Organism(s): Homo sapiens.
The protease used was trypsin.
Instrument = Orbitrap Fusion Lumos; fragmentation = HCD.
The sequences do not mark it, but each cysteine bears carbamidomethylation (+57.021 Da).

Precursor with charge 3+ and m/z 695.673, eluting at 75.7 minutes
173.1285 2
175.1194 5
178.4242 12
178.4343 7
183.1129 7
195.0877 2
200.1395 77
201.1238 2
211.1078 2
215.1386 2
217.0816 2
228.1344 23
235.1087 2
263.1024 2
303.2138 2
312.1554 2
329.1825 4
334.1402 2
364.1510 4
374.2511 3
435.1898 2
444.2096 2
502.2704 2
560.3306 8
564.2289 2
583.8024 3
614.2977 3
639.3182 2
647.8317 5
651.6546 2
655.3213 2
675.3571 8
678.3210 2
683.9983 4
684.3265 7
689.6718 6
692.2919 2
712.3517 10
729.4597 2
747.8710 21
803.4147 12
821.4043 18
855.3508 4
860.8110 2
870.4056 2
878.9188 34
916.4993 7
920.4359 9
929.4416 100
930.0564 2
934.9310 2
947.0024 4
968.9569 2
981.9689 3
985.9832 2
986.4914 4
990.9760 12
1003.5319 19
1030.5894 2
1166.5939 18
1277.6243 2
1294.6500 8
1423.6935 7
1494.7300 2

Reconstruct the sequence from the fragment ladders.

The precursor has m/z 695.673 and charge 3+, which gives a neutral mass of 2083.997 Da.

The y series is read from the C-terminus and starts from water plus a proton (19.018):
y1 175.1194: +156.1016 = R
y2 303.2138: +128.0944 = K
y3 374.2511: +71.0373 = A
y4 560.3306: +186.0795 = W
y5 675.3571: +115.0265 = D
y6 803.4147: +128.0576 = Q
y7 916.4993: +113.0846 = L/I
y8 1003.5319: +87.0326 = S
y9 1166.5939: +163.0620 = Y
y10 1294.6500: +128.0561 = Q
y11 1423.6935: +129.0435 = E
y12 1494.7300: +71.0365 = A
MH+ minus the last y ion: 590.27 = a gap, left open

The b ions, taken from the N-terminus, build up from a proton (1.007):
b2 228.1344: +227.1271 = a mass that would fit A + R, or L/I + N, or Q + V
b3 329.1825: +101.0481 = T
b4 444.2096: +115.0271 = D

The complement of y 1494.7300 lies 147.07 from b 444.2096: F

Putting the steps together: [227.1271 Da]TDFAEQYSLQDWAKR. This is not a full sequence. I and L are not distinguished.

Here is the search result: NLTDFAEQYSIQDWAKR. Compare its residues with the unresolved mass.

227.1271 = NL (calculated 227.127)
Its calculated mass is 2083.996 Da, and the precursor gives 2083.997.

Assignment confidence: confident, 99%
Labelled peaks: internal SI-CO at 173.1285; y1+ at 175.1194; internal SI-H2O at 183.1129; a2+ at 200.1395; internal SI at 201.1238; b2-NH3+ at 211.1078; internal LT at 215.1386; internal TD at 217.0816; b2+ at 228.1344; internal DF-CO at 235.1087; internal DF at 263.1024; y2+ at 303.2138; b3-NH3+ at 312.1554; b3+ at 329.1825; internal DFA at 334.1402; internal TDF at 364.1510; y3+ at 374.2511; internal TDFA at 435.1898; b4+ at 444.2096; y8++ at 502.2704; y4+ at 560.3306; y9++ at 583.8024; y10-NH3++ at 639.3182; y10++ at 647.8317; y5+ at 675.3571; prec-H2O+++ at 689.6718; y11++ at 712.3517; y12++ at 747.8710; y6+ at 803.4147; y13++ at 821.4043; y14-NH3++ at 870.4056; y14++ at 878.9188; y7+ at 916.4993; y15-H2O++ at 920.4359; y15++ at 929.4416; y16++ at 985.9832; y16++ isotope at 986.4914; y8+ at 1003.5319; y9+ at 1166.5939; y10-NH3+ at 1277.6243; y10+ at 1294.6500; y11+ at 1423.6935; y12+ at 1494.7300